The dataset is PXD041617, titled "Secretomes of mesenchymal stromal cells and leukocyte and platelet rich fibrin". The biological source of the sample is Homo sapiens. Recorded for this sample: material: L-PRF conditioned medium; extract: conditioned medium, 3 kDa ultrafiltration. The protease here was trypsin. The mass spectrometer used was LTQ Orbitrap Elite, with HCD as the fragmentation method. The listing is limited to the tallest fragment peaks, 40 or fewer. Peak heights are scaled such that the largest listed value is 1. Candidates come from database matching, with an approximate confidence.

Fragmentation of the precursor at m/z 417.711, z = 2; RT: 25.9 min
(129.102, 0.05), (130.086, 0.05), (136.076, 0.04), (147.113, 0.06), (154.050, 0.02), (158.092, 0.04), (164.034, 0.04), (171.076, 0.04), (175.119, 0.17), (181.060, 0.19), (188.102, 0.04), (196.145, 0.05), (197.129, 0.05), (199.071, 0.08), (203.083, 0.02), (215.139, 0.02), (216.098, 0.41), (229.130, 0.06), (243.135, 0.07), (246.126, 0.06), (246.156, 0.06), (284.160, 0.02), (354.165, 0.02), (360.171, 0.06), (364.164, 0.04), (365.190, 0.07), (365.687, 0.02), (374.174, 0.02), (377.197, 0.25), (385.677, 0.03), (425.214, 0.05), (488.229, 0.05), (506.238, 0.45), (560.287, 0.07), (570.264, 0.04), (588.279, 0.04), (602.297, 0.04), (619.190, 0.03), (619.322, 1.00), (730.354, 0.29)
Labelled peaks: y1 at 175.119 | y2 at 246.156 | y3 at 377.197 | y4 at 506.238 | y5 at 619.322 | b2 at 216.098 | y1-NH3 at 158.092 | y2-NH3 at 229.130 | y3-NH3 at 360.171 | y4-H2O at 488.229 | y5-NH3 at 602.297 | y6-NH3 at 730.354 | y6-H2O^2+ at 365.190 | b2-NH3 at 199.071 | a2 at 188.102 | int. MA at 203.083 | int. LE-CO at 215.139 | int. LE at 243.135 | int. LEM at 374.174
Match: SQLEMAR
Confidence: confident
Modifications: none
Formula: C33H59N11O12S
Calculated mass: 833.4065 Da
Cleavages seen: 5 of 6
Protein's organism: Homo sapiens
Measured neutral mass: 833.407 Da
Cleavage: one end was not made by the enzyme
Order not shown by the fragments: S1-Q2